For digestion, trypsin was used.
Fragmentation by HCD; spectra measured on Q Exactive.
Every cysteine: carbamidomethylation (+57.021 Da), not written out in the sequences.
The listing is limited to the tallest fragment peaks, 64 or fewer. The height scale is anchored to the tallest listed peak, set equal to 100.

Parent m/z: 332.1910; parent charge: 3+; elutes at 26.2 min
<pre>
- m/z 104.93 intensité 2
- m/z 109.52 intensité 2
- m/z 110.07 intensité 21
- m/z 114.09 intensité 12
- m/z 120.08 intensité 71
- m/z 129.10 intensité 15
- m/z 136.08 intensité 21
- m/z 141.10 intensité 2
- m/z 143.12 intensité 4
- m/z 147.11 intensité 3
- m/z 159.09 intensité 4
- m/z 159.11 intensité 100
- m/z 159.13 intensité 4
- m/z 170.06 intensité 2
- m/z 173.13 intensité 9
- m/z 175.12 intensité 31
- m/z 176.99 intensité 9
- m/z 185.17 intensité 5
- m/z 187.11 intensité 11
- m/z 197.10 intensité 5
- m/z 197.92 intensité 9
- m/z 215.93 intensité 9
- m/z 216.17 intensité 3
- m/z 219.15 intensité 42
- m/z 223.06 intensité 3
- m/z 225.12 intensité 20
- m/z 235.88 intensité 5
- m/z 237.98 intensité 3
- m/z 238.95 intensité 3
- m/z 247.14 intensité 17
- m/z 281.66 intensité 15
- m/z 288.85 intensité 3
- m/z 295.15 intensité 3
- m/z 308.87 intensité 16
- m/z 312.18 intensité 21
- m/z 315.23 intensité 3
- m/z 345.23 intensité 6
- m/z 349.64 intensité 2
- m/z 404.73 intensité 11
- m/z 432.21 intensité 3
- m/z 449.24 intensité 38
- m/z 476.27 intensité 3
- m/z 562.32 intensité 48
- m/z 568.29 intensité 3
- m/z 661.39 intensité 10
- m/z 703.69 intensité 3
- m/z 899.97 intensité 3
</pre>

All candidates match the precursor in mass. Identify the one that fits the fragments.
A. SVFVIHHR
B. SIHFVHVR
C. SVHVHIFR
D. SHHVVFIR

Best fit: A
Number of matched b and y ions: 9 for A, 1 for B, 3 for C and 1 for D.

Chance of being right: 0.99
Fragment assignments: a(2) at 159.11, imm. F at 120.08, y(4) at 562.32, int. VF-CO at 219.15, y(3) at 449.24, y(1) at 175.12, imm. H at 110.07, y(2) at 312.18, y(3)++ at 225.12, int. VF at 247.14, y(4)++ at 281.66, y(6)++ at 404.73, b(2) at 187.11, y(5) at 661.39, y(3)-NH3 at 432.21, y(2)-NH3 at 295.15